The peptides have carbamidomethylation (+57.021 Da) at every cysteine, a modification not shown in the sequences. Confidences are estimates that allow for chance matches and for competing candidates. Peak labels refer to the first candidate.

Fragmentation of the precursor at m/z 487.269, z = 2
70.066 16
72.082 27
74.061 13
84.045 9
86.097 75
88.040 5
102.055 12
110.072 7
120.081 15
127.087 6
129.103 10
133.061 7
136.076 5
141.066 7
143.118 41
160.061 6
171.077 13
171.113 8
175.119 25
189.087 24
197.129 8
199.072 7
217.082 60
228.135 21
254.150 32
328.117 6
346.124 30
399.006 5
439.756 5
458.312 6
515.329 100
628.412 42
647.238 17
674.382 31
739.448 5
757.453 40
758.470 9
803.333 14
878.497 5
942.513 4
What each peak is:
| m/z | ion |
|---|---|
| 175.119 | y1 +R |
| 458.312 | y4 +GLL |
| 515.329 | y5 +G |
| 628.412 | y6 +L |
| 757.453 | y7 +E |
| 217.082 | b2 +TD |
| 346.124 | b3 +E |
| 739.448 | y7-H2O |
| 199.072 | b2-H2O |
| 328.117 | b3-H2O |
| 74.061 | a1 |
| 189.087 | a2 |
| 143.118 | int LG-CO |
| 171.113 | int LG |
| 228.135 | int LGG |
| 84.045 | imm E-H2O |
| 86.097 | imm L/I |
| 88.040 | imm D |
| 102.055 | imm E |
Top hit: TDELGGLLR
Confidence: 99%
PTMs: none; Elemental formula: C41H72N12O15; Calculated mass: 972.5240 Da; Intensity explained: 68%; Bonds covered: 5 of 8; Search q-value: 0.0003; Measured neutral mass: 972.523 Da; Order not shown by the fragments: T1-D2, G6-L8

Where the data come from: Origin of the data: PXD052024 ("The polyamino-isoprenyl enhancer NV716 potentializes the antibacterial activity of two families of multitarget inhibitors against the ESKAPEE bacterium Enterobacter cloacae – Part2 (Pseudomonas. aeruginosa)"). This one is from Pseudomonas aeruginosa BWHPSA046. Recorded for this sample: strain: PAO1; material: total cell lysate; extract: streptavidin enrichment of desthiobiotin-clicked proteins. Protease: trypsin. Instrument of acquisition: Q Exactive Plus. The software merged each recognised isotope cluster into one peak at charge 1.